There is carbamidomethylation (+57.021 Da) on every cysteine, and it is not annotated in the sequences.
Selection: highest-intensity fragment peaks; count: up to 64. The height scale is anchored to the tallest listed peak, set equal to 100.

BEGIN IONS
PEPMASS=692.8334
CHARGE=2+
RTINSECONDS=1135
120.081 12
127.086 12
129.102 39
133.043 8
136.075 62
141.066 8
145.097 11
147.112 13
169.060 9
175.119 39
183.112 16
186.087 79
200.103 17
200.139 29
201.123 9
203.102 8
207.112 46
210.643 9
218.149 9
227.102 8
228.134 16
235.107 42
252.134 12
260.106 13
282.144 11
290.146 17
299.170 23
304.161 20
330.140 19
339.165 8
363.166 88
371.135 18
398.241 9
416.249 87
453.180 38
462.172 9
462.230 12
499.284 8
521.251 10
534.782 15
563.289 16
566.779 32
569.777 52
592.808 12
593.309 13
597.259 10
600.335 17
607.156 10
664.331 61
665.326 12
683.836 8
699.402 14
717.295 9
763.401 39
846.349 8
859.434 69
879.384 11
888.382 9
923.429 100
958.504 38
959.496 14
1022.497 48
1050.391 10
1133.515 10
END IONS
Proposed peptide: YAQVCVTM[Oxidation]PTAK
Confidence: 99%
Could also be: none
Calculated monoisotopic mass: 1383.6527 Da | Share of listed intensity explained: 63% | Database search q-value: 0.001
Fragment matches:
129.102,y1-H2O
133.043,imm. C(cam)
136.075,imm. Y
147.112,y1
200.103,AQ internal
200.139,y2-H2O
201.123,y2-NH3
207.112,a2
218.149,y2
228.134,QV internal
235.107,b2
260.106,VC internal
299.170,AQV internal
363.166,b3
398.241,y4-H2O
416.249,y4
462.230,b4
499.284,y5-CH4SO
563.289,y5
566.779,y10-H2O++
600.335,y6-CH4SO
664.331,y6
699.402,y7-CH4SO
763.401,y7
859.434,y8-CH4SO
923.429,y8
958.504,y9-CH4SO
1022.497,y9

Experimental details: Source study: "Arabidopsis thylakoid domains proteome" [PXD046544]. Sample origin: Arabidopsis thaliana. The sample: strain: Col-0; genotype: wild type; material: thylakoid grana fraction. Protein digestion was performed with trypsin. Mass spectrometer: Q Exactive. Fragmentation method: HCD.